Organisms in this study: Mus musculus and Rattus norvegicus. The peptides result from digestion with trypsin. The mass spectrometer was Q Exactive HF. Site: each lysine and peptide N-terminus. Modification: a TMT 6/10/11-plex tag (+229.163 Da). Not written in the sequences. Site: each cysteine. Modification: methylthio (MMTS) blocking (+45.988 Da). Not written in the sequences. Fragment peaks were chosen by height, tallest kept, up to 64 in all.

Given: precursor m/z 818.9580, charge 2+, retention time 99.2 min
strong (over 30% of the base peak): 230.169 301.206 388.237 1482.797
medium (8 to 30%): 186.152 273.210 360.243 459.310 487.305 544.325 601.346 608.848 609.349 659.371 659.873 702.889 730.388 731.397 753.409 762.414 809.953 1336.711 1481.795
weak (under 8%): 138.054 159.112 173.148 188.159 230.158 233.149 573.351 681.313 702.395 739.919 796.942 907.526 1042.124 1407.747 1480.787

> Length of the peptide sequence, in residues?
Residue count: 11.

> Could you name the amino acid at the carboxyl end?
L/I, that is, leucine or isoleucine.

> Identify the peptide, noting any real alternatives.
1. ASVNEKETSTL (99%)

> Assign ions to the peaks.
230.169 = whole tag, 233.149 = y(2), 273.210 = a(1), 301.206 = b(1), 360.243 = a(2), 388.237 = b(2), 459.310 = a(3), 487.305 = b(3), 544.325 = b(6)++, 573.351 = a(4), 601.346 = b(4), 608.848 = b(7)++, 609.349 = b(7)++ M+1, 659.371 = b(8)++, 659.873 = b(8)++ M+1, 702.395 = a(5), 702.889 = b(9)++, 730.388 = b(5), 753.409 = b(10)++, 809.953 = parent-H2O++, 907.526 = y(6), 1336.711 = y(10)

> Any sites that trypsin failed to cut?
1 in total, after K6.

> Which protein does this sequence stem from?
Chemerin-like receptor 1 (Cmklr1, P97468, Mus musculus), residues 361 to 371; the same sequence is also encoded elsewhere (other genes: 1).

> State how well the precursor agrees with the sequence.
Error in ppm: -4.3 (calculated m/z 818.9615).